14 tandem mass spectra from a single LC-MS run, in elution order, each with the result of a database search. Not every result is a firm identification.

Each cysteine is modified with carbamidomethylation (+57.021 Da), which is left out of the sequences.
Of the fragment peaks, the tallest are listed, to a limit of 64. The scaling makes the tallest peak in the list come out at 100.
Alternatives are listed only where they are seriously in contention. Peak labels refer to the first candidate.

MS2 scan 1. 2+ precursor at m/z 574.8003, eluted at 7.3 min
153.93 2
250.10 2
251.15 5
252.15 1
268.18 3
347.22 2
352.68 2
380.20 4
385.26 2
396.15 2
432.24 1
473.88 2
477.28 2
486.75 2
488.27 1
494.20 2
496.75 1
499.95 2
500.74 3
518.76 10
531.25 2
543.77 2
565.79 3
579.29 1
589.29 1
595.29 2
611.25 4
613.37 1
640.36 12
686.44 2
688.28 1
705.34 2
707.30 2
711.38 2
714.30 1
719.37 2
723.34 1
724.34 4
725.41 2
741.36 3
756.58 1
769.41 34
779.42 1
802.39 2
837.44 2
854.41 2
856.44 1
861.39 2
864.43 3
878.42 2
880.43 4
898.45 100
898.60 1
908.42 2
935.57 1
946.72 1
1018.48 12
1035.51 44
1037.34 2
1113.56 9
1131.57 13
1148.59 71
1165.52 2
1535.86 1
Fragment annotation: 640.36 y5; 769.41 y6; 898.45 y7; 1035.51 y8; 251.15 b2; 380.20 b3; 724.34 b6; 861.39 b7; 880.43 y7-H2O; 1018.48 y8-NH3; 707.30 b6-NH3; 565.79 p-H2O++; 1148.59 p; 396.15 HEE internal
Matches:
1. LHEENTHLR (prob. 99%)
Mods: none
Elemental formula: C48H77N17O16
Monoisotopic mass: 1147.5734 Da
Precursor neutral mass: 1147.586 Da
Stretches of unproven order: N5-T6, L8-R9

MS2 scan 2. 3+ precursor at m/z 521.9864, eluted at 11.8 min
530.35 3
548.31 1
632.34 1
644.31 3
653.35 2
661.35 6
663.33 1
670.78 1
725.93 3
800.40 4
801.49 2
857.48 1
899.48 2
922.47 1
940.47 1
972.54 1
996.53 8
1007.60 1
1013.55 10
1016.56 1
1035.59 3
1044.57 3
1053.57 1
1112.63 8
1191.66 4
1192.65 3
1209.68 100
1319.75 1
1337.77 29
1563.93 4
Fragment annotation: 1013.55 y9; 1112.63 y10; 1209.68 y11; 1337.77 y12; 725.93 y13++; 644.31 y6-NH3; 800.40 y7-NH3; 899.48 y8-NH3; 996.53 y9-NH3; 1191.66 y11-H2O; 1192.65 y11-NH3; 1319.75 y12-H2O
Matches:
1. LIKPVPVRPSSSQR (prob. 90%)
Mods: none
Elemental formula: C69H122N22O19
Monoisotopic mass: 1562.9257 Da
Precursor neutral mass: 1562.937 Da
Stretches of unproven order: P6-R14

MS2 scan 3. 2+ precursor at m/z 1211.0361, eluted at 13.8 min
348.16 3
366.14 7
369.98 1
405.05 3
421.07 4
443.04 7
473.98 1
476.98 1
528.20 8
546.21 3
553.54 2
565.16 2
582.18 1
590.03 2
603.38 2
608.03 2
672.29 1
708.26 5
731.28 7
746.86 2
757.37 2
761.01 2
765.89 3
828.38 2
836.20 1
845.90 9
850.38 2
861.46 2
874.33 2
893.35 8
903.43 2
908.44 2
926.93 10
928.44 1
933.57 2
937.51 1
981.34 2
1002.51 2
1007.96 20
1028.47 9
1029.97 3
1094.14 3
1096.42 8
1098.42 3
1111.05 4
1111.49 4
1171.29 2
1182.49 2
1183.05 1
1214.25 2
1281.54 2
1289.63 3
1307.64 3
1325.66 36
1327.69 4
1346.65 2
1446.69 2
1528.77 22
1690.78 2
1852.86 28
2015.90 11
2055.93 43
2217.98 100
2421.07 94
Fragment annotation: no assignments
Matches: unassigned
Precursor neutral mass: 2420.058 Da

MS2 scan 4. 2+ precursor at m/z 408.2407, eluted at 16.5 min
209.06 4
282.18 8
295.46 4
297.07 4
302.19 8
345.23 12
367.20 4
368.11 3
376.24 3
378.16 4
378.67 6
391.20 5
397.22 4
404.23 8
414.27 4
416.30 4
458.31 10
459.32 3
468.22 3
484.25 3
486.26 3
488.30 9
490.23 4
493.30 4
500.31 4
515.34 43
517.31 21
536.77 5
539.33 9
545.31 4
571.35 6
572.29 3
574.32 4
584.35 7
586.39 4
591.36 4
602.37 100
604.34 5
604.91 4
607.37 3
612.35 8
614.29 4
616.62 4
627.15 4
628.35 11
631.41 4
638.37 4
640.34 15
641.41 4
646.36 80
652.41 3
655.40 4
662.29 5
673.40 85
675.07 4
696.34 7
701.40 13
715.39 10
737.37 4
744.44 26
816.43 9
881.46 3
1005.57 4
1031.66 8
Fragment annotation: 345.23 y3; 515.34 y5; 602.37 y6; 673.40 y7; 744.44 y8; 584.35 y6-H2O; 655.40 y7-H2O
Matches:
1. AAASGILGR (prob. 90%)
Mods: none
Elemental formula: C34H62N12O11
Monoisotopic mass: 814.4661 Da
Precursor neutral mass: 814.467 Da
Stretches of unproven order: G5-I6, L7-R9

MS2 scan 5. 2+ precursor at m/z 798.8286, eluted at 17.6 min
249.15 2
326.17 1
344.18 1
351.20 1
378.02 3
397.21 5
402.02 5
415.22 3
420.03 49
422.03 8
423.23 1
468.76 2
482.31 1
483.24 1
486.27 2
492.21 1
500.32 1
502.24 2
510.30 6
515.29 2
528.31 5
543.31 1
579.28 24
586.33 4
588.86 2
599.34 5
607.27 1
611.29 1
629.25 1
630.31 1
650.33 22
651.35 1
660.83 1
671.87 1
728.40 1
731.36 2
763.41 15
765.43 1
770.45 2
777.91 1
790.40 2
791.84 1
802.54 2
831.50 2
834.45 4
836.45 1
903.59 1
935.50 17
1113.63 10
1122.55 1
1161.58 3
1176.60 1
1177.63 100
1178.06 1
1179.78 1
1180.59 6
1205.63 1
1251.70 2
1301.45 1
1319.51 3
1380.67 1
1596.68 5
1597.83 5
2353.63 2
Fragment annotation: no assignments
Matches: no reliable match
Precursor neutral mass: 1595.643 Da

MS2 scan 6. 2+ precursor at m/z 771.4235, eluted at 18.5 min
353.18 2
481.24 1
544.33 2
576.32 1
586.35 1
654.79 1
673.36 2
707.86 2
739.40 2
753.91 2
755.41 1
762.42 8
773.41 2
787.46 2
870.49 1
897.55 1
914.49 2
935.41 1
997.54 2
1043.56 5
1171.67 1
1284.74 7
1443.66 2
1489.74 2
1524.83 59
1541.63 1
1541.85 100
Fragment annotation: 544.33 y4; 673.36 y5; 1043.56 y8; 1284.74 y10; 353.18 b3-H2O; 762.42 p-H2O++
Matches:
1. QELKEQLELQQR (prob. 90%)
Mods: none
Elemental formula: C65H112N20O23
Monoisotopic mass: 1540.8209 Da
Precursor neutral mass: 1540.832 Da
Stretches of unproven order: Q1-E2, L3-K4, E5-L7, L9-R12

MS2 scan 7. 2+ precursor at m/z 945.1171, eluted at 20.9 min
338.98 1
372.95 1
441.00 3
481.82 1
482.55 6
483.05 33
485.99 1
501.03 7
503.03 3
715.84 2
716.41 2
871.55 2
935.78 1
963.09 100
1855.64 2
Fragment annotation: no assignments
Matches: no reliable match
Precursor neutral mass: 1888.220 Da

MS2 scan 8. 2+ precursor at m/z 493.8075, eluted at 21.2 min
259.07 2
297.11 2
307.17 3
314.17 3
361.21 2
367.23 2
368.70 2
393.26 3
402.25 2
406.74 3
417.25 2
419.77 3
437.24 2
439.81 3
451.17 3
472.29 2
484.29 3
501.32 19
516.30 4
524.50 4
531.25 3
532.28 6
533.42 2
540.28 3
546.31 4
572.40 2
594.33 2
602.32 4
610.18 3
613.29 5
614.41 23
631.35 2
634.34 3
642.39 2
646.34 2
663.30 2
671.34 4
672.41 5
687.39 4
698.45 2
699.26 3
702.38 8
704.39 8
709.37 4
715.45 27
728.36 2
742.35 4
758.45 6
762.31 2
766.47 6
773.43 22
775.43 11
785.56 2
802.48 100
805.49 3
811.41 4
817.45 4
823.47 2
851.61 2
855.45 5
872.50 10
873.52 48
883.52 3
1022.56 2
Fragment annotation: 402.25 y3; 501.32 y4; 614.41 y5; 715.45 y6; 802.48 y7; 873.52 y8; 484.29 y4-NH3
Matches:
1. LASTLVQVR (prob. 99%)
Mods: none
Elemental formula: C43H79N13O13
Monoisotopic mass: 985.5920 Da
Precursor neutral mass: 985.600 Da
Stretches of unproven order: Q7-R9

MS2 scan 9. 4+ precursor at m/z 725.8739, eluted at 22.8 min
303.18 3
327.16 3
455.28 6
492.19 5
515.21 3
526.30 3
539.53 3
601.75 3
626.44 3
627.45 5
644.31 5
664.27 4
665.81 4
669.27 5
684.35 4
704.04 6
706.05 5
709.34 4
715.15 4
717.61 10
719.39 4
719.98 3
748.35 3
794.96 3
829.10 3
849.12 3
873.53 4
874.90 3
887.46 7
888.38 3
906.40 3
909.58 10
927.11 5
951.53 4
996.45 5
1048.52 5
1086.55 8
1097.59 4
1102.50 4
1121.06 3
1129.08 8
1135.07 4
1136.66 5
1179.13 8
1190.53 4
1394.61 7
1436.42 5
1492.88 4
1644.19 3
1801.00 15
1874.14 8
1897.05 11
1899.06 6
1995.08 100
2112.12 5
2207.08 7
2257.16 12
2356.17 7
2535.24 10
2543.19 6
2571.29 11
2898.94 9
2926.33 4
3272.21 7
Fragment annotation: 626.44 y5; 909.58 y8; 455.28 y8++; 794.96 y14++; 1801.00 y16; 1995.08 y18; 704.04 y19+++; 2257.16 y20; 1129.08 y20++; 2356.17 y21; 2571.29 y23; 644.31 b6; 996.45 b18++; 874.90 b16-NH3++
Matches:
1. NQSSQVM(ox)DPPPDRPAEPEPADLRLPK (prob. 90%)
Mods: oxidation on M7
Elemental formula: C123H198N36O43S
Monoisotopic mass: 2899.4134 Da
Precursor neutral mass: 2899.466 Da
Stretches of unproven order: N1-S3, S4-Q5, P11-D12, R13-E18, P19-D21, L22-K26

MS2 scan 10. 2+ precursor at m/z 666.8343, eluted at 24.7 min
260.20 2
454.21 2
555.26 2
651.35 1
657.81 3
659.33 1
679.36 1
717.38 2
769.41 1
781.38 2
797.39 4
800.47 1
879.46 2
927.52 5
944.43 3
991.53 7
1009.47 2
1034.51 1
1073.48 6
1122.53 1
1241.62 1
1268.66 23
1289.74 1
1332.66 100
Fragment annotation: 260.20 y2; 879.46 y7; 454.21 b4; 555.26 b5; 797.39 b7; 944.43 b8; 1073.48 b9; 1332.66 p
Matches:
1. (pyro)-QRADTLEM(ox)ELK (prob. 90%)
Mods: cyclisation to pyroglutamate on the N-terminus and oxidation on M8
Elemental formula: C55H93N15O21S
Monoisotopic mass: 1331.6391 Da
Precursor neutral mass: 1331.654 Da
Stretches of unproven order: Q1-D4, L6-E7, L10-K11

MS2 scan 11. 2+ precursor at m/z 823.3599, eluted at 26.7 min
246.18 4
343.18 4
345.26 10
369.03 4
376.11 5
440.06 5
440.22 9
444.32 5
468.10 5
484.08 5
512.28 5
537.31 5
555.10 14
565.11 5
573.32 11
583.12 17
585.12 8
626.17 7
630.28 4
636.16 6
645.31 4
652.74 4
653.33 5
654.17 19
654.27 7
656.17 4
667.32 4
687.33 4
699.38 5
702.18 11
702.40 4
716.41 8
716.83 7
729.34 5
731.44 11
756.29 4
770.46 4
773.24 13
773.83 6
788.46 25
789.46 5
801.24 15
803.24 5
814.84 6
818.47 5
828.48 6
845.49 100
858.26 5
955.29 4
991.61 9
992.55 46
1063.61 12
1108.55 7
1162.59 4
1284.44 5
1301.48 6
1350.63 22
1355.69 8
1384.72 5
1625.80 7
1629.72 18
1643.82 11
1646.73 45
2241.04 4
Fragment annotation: no assignments
Matches: not identified
Precursor neutral mass: 1644.705 Da

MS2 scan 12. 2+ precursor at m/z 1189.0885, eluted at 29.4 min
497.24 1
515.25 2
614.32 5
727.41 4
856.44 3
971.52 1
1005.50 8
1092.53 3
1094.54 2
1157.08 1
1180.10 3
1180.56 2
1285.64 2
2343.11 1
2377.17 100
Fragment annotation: 1005.50 y9; 1092.53 y10; 515.25 b6; 614.32 b7; 727.41 b8; 856.44 b9; 1285.64 b13; 497.24 b6-H2O; 1180.10 p-H2O++; 1180.56 p-NH3++; 2377.17 p
Matches:
1. AAGDTVVIENSDISPEM(ox)SEVIGK (prob. 90%)
Mods: oxidation on M17
Elemental formula: C99H165N25O40S
Monoisotopic mass: 2376.1366 Da
Precursor neutral mass: 2376.162 Da
Stretches of unproven order: A1-V6, N10-I13, P15-K23

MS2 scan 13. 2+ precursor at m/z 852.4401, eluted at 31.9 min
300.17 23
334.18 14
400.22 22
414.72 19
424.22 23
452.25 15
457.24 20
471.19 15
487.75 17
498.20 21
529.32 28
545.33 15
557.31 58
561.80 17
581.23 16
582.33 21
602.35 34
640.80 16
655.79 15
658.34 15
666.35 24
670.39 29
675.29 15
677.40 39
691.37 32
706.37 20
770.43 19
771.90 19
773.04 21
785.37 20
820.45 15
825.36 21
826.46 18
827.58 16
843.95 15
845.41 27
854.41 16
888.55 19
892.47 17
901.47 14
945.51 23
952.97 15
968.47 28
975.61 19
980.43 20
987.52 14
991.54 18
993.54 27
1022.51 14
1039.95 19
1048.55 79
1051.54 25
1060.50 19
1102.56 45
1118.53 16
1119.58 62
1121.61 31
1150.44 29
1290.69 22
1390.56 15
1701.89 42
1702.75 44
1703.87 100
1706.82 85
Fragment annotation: 545.33 y5; 602.35 y6; 1048.55 y10; 1119.58 y11; 901.47 y9-H2O; 1102.56 y11-NH3; 771.90 y16-NH3++; 820.45 p-CH4SO++; 1703.87 p
Matches:
1. SGAAQGLAEVM(ox)AGLGVEK (prob. 50%)
Precursor neutral mass: 1702.866 Da

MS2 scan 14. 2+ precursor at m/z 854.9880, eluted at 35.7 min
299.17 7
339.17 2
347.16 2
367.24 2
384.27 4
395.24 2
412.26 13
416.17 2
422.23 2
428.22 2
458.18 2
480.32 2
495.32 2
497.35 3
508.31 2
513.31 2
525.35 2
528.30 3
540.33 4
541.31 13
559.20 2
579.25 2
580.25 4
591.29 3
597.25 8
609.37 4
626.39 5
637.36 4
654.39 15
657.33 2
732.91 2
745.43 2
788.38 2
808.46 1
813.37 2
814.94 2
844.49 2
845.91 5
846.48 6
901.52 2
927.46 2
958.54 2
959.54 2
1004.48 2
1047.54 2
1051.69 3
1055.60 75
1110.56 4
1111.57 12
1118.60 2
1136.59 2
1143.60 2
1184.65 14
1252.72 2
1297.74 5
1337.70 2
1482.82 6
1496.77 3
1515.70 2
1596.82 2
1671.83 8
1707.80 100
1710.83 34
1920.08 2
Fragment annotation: 745.43 y6; 844.49 y7; 901.52 y8; 958.54 y9; 1055.60 y10; 528.30 y10++; 1184.65 y11; 1297.74 y12; 299.17 b3; 412.26 b4; 525.35 b5; 654.39 b6; 808.46 b8; 732.91 y14-NH3++; 395.24 b4-NH3; 508.31 b5-NH3; 637.36 b6-NH3; 384.27 a4; 497.35 a5; 626.39 a6; 846.48 p-NH3++; 959.54 y9 M+1
Matches:
1. LNALLEPGGVLTINER (prob. 99%)
Mods: none
Elemental formula: C75H129N21O24
Monoisotopic mass: 1707.9519 Da
Precursor neutral mass: 1707.961 Da
Stretches of unproven order: L1-A3, L11-R16

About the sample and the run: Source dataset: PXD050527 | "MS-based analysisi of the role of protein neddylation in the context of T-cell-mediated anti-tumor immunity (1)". Biological source: Mus musculus. Recorded for this sample: extract: SDS-PAGE lane, in-gel tryptic digest. Enzyme: trypsin. Instrument | timsTOF Pro.